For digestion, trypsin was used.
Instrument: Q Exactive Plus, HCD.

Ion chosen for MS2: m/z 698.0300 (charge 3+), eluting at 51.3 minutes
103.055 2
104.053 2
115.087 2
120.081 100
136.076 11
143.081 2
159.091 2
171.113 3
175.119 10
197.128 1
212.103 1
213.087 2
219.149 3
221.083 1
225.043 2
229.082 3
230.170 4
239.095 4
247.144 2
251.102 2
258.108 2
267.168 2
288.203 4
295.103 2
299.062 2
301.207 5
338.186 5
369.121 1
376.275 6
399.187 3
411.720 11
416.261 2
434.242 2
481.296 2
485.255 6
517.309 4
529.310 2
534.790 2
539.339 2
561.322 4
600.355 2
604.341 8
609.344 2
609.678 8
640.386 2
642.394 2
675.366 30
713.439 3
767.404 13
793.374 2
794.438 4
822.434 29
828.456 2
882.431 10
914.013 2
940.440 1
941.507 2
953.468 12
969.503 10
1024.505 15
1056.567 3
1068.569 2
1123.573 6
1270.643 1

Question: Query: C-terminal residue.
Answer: Arginine [R].

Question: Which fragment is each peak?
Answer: internal AA-CO at 115.087; imm. F at 120.081; imm. Y at 136.076; internal AA at 143.081; internal VA at 171.113; y_1 at 175.119; internal FV-CO at 219.149; cleaved tag at 230.170; internal FV at 247.144; internal YS at 251.102; internal AAD at 258.108; y_2 at 288.203; b_1 at 301.207; y_3 at 416.261; y_4 at 517.309; b_3 at 561.322; y_5 at 604.341; b_4 at 675.366; y_6 at 767.404; a_5 at 794.438; b_5 at 822.434; y_7 at 882.431; a_6 at 941.507; y_8 at 953.468; b_6 at 969.503; y_9 at 1024.505; b_7 at 1068.569; y_10 at 1123.573; y_11 at 1270.643

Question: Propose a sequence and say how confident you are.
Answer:
1. [TMT6plex]-APYNFFVAADYSTQLR - very high